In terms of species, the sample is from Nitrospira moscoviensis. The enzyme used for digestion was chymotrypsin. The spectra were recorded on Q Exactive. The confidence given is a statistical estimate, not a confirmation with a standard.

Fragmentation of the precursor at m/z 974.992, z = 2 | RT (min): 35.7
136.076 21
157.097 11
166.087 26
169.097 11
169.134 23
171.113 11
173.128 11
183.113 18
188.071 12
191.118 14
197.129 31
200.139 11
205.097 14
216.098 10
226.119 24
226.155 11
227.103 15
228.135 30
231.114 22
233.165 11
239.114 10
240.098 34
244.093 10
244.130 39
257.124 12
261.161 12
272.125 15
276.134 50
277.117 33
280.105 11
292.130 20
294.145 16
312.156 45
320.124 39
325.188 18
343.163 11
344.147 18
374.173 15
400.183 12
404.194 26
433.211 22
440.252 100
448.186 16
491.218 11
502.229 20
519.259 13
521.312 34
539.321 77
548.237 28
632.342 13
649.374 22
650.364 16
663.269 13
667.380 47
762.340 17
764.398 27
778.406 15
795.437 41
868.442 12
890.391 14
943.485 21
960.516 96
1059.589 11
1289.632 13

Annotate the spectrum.
y1 166.087, a3 200.139, b3 228.135, internal GVN[Deamidated] 272.125, y2-H2O 276.134, y2-NH3 277.117, y2 294.145, internal DVP 312.156, internal N[Deamidated]GF 320.124, b4 343.163, internal LDD 344.147, b5 400.183, y3-H2O 404.194, internal N[Deamidated]GFL 433.211, internal PVDK 440.252, internal FLDD 491.218, internal PVDKV 539.321, y5-NH3 632.342, y5 649.374, internal PVDKVQ 667.380, y6 764.398, b9 890.391, y8-NH3 943.485, y8 960.516, y9 1059.589, y11 1289.632

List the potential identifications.
AGVN[Deamidated]GFLDDVPVDKVQQF
Certainty: 99%

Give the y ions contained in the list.
y1, y2, y5, y6, y8, y9 and y11.